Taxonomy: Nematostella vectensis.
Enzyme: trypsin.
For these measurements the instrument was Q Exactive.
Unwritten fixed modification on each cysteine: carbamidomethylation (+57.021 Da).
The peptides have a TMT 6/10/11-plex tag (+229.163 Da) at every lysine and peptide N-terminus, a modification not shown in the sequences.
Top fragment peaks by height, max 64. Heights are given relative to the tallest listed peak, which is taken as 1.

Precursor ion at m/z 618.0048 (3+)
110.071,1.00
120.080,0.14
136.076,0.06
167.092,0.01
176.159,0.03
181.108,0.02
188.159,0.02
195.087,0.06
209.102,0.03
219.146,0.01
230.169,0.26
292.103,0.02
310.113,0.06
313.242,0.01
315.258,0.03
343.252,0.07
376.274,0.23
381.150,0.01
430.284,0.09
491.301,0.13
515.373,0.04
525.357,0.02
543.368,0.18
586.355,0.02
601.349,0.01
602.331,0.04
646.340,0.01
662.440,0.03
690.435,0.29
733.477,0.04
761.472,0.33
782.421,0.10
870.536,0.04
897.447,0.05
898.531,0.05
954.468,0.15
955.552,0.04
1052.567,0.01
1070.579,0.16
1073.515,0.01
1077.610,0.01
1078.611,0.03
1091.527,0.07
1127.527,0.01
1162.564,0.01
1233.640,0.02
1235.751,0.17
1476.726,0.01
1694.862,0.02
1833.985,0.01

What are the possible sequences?
ISIFAHGDYQDK, 99%

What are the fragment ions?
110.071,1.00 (imm(H))
120.080,0.14 (imm(F))
136.076,0.06 (imm(Y))
167.092,0.01 (internal HG-CO)
176.159,0.03 (unknown)
181.108,0.02 (internal AH-CO)
188.159,0.02 (unknown)
195.087,0.06 (internal HG)
209.102,0.03 (internal AH)
219.146,0.01 (unknown)
230.169,0.26 (whole tag)
292.103,0.02 (unknown)
310.113,0.06 (internal HGD)
313.242,0.01 (unknown)
315.258,0.03 (a1)
343.252,0.07 (b1)
376.274,0.23 (y1)
381.150,0.01 (internal AHGD)
430.284,0.09 (b2)
491.301,0.13 (y2)
515.373,0.04 (a3)
525.357,0.02 (b3-H2O)
543.368,0.18 (b3)
586.355,0.02 (unknown)
601.349,0.01 (y3-H2O)
602.331,0.04 (y3-NH3)
646.340,0.01 (unknown)
662.440,0.03 (a4)
690.435,0.29 (b4)
733.477,0.04 (a5)
761.472,0.33 (b5)
782.421,0.10 (y4)
870.536,0.04 (a6)
897.447,0.05 (y5)
898.531,0.05 (b6)
954.468,0.15 (y6)
955.552,0.04 (b7)
1052.567,0.01 (b8-H2O)
1070.579,0.16 (b8)
1073.515,0.01 (y7-H2O)
1077.610,0.01 (unknown)
1078.611,0.03 (unknown)
1091.527,0.07 (y7)
1127.527,0.01 (unknown)
1162.564,0.01 (y8)
1233.640,0.02 (b9)
1235.751,0.17 (unknown)
1476.726,0.01 (b11)
1694.862,0.02 (unknown)
1833.985,0.01 (unknown)